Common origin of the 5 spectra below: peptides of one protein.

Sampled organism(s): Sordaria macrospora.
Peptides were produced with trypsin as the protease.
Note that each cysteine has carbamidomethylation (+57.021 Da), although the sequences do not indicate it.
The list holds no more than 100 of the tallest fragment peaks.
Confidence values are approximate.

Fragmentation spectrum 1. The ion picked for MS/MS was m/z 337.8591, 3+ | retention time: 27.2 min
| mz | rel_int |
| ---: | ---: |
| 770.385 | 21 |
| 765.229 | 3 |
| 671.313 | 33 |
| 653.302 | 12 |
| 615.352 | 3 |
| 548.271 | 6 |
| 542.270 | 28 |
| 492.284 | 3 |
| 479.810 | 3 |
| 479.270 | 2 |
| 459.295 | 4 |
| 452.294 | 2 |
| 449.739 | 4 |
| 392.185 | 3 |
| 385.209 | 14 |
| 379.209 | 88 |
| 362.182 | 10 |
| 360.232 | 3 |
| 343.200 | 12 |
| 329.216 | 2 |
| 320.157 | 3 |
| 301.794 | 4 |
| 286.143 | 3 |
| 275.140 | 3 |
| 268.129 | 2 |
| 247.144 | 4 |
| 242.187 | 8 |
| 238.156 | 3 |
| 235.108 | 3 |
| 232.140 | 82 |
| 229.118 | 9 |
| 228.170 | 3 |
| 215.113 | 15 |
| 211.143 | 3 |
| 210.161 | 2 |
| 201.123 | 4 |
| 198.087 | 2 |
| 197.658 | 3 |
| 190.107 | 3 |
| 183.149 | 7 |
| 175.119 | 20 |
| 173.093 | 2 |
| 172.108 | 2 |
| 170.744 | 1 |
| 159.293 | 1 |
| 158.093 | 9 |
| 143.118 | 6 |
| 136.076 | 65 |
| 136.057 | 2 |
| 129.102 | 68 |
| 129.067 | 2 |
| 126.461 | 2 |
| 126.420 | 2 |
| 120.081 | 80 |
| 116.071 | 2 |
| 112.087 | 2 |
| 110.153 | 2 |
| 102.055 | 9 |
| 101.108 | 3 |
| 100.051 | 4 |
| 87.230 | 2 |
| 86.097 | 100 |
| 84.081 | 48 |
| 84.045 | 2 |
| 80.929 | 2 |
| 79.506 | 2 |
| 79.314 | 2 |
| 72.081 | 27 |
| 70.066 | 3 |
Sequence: IKVEYFGR, 99%
Annotation: 72.081 (immonium V) | 84.045 (immonium E-H2O) | 84.081 (immonium K-NH3) | 86.097 (immonium L/I) | 101.108 (immonium K) | 102.055 (immonium E) | 112.087 (immonium R-NH3) | 120.081 (immonium F) | 136.076 (immonium Y) | 158.093 (y1-NH3) | 175.119 (y1) | 190.107 (y3^2) | 201.123 (VE-CO internal) | 215.113 (y2-NH3) | 228.170 (KV internal) | 229.118 (VE internal) | 232.140 (y2) | 242.187 (b2) | 362.182 (y3-NH3) | 379.209 (y3) | 449.739 (y7^2) | 452.294 (b4-H2O) | 542.270 (y4) | 615.352 (b5-H2O) | 653.302 (y5-H2O) | 671.313 (y5) | 770.385 (y6)

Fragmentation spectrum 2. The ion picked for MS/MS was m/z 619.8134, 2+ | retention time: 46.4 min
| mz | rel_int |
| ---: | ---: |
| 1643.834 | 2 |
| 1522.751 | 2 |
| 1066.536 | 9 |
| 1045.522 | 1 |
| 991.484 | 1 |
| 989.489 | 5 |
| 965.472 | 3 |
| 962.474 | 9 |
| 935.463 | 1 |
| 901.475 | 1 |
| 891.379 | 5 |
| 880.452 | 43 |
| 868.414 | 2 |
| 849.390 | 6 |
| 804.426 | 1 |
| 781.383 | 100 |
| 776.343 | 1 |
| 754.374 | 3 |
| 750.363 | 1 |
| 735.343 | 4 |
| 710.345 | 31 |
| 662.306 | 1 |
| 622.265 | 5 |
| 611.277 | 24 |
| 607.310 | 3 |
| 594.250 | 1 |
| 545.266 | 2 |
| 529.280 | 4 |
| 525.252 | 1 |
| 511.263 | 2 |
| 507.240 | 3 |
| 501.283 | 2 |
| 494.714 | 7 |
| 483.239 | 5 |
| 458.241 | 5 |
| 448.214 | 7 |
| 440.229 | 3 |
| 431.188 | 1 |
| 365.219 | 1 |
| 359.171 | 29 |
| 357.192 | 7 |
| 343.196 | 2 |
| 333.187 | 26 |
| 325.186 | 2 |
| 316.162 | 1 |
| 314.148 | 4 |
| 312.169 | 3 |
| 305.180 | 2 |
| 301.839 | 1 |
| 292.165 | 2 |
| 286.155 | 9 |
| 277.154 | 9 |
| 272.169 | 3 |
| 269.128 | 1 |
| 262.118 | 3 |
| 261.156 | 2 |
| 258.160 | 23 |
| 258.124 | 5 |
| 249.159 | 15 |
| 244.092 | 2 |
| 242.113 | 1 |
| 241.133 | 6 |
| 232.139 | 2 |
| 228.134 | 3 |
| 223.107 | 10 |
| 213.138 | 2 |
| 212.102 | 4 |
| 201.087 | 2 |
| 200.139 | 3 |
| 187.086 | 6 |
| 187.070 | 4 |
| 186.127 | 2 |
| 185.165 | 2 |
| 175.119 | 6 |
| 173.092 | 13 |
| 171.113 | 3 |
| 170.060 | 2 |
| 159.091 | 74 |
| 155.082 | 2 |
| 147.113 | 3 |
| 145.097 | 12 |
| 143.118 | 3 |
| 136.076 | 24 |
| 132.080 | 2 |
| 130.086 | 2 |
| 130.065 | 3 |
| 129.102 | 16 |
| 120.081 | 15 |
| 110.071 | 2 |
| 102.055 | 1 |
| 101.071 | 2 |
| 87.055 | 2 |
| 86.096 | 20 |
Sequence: TAWVAVYDTGR, 99%
Annotation: 136.076 (immonium Y) | 143.118 (VA-CO internal) | 145.097 (a2) | 155.082 (b2-H2O) | 159.091 (immonium W) | 171.113 (VA internal) | 173.092 (b2) | 175.119 (y1) | 232.139 (y2) | 258.124 (AW internal) | 258.160 (WV-CO internal) | 286.155 (WV internal) | 316.162 (y3-NH3) | 333.187 (y3) | 357.192 (AWV internal) | 359.171 (b3) | 431.188 (y4-NH3) | 440.229 (b4-H2O) | 448.214 (y4) | 458.241 (b4) | 501.283 (a5) | 511.263 (b5-H2O) | 525.252 (y9-NH3^2) | 529.280 (b5) | 594.250 (y5-NH3) | 611.277 (y5) | 710.345 (y6) | 781.383 (y7) | 880.452 (y8) | 1066.536 (y9)

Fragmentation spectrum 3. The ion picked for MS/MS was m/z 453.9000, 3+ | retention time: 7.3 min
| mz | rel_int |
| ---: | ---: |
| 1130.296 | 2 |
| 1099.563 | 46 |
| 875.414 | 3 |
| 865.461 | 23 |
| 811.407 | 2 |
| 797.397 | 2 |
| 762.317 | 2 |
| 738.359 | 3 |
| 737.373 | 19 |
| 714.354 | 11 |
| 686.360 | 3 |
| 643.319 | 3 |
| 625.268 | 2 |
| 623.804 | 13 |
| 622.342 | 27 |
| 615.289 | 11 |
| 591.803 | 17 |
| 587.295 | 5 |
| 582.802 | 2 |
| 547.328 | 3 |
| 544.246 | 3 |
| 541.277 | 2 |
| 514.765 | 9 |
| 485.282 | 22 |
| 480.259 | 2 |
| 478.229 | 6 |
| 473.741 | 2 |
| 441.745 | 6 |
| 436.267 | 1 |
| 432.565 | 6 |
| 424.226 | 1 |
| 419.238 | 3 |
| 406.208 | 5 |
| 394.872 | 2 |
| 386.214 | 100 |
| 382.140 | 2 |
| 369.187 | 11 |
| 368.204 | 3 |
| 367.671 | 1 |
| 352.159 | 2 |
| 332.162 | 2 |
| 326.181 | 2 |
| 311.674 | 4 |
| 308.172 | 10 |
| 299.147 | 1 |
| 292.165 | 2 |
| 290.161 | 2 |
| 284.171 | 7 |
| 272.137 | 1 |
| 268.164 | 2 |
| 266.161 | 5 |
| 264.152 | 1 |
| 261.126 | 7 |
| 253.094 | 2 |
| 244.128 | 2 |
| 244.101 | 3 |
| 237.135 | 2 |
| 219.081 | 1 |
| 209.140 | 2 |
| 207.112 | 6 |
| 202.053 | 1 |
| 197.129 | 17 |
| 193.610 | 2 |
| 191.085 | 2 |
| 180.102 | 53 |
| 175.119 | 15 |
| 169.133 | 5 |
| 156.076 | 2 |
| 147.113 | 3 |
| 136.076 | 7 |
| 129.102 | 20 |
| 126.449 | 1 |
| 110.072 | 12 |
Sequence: LM(ox)AYKDHVPNR, 99%
Annotation: 110.072 (immonium H) | 136.076 (immonium Y) | 175.119 (y1) | 191.085 (M(ox)A-CO internal) | 193.610 (y3^2) | 197.129 (b2-CH4SO) | 209.140 (HV-CO internal) | 219.081 (M(ox)A internal) | 237.135 (HV internal) | 244.128 (KD internal) | 253.094 (DH internal) | 261.126 (b2) | 268.164 (b3-CH4SO) | 272.137 (y2-NH3) | 292.165 (YK internal) | 311.674 (y5^2) | 332.162 (b3) | 352.159 (DHV internal) | 368.204 (y3-H2O) | 369.187 (y6^2) | 382.140 (M(ox)AY internal) | 386.214 (y3) | 424.226 (y7-H2O^2) | 432.565 (precursor-CH4SO^3) | 478.229 (AYKD internal) | 480.259 (KDHV internal) | 485.282 (y4) | 514.765 (y8^2) | 541.277 (y9-H2O^2) | 591.803 (y10-CH4SO^2) | 615.289 (y10-NH3^2) | 622.342 (y5) | 623.804 (y10^2) | 737.373 (y6) | 811.407 (b7-CH4SO) | 865.461 (y7) | 875.414 (b7) | 1099.563 (y9)

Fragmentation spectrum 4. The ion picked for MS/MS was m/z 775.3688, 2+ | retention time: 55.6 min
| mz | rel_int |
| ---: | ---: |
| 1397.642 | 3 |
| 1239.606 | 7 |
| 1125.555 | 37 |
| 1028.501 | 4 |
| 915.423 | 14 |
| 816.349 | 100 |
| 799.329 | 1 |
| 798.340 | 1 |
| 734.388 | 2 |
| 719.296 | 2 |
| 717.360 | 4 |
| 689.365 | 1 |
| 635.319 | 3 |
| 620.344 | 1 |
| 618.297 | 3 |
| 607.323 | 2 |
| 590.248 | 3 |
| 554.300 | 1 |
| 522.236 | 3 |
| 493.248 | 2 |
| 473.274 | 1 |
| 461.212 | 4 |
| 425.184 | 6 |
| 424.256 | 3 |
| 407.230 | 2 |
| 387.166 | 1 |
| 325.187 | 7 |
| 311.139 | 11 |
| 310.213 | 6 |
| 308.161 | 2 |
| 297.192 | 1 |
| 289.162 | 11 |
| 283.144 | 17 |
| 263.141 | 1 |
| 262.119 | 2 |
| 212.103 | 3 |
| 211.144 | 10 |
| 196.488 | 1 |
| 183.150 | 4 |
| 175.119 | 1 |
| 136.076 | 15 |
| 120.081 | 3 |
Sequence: YFNPLVPEEGDGGR, 99%
Annotation: 120.081 (immonium F) | 136.076 (immonium Y) | 175.119 (y1) | 183.150 (PL-CO internal) | 211.144 (PL internal) | 212.103 (NP internal) | 262.119 (FN internal) | 283.144 (a2) | 289.162 (y3) | 310.213 (PLV internal) | 311.139 (b2) | 325.187 (NPL internal) | 387.166 (y4-NH3) | 424.256 (NPLV internal) | 425.184 (b3) | 461.212 (y5) | 522.236 (b4) | 590.248 (y6) | 607.323 (a5) | 618.297 (b5-NH3) | 635.319 (b5) | 717.360 (b6-NH3) | 719.296 (y7) | 734.388 (b6) | 798.340 (y8-H2O) | 799.329 (y8-NH3) | 816.349 (y8) | 915.423 (y9) | 1028.501 (y10) | 1125.555 (y11) | 1239.606 (y12)

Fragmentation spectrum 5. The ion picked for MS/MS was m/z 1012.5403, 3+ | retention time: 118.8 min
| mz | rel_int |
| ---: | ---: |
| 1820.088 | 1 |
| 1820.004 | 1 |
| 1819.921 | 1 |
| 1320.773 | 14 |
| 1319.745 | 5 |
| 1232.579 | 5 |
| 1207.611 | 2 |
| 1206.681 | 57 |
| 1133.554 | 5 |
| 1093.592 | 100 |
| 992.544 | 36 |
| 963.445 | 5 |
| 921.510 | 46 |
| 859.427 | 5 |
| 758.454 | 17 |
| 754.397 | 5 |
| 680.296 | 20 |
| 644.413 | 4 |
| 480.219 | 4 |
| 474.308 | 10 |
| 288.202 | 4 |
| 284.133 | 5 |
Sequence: EAHAAAEPWLGVNALDALITAYNGISVLR, 90%
Annotation: 288.202 (y2) | 474.308 (y4) | 480.219 (b5) | 644.413 (y6) | 680.296 (b7) | 758.454 (y7) | 921.510 (y8) | 963.445 (b9) | 992.544 (y9) | 1093.592 (y10) | 1133.554 (b11) | 1206.681 (y11) | 1319.745 (y12)

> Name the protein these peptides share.
Peptidase M20 domain-containing protein 2 (SMACR_07765, A0A8S8ZP68).

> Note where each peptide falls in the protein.
TAWVAVYDTGR (101-111), IKVEYFGR (214-221), EAHAAAEPWLGVNALDALITAYNGISVLR (222-250), LMAYKDHVPNR (318-328), YFNPLVPEEGDGGR (337-350).

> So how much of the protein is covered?
Covered: 73 of 461 residues = 16%.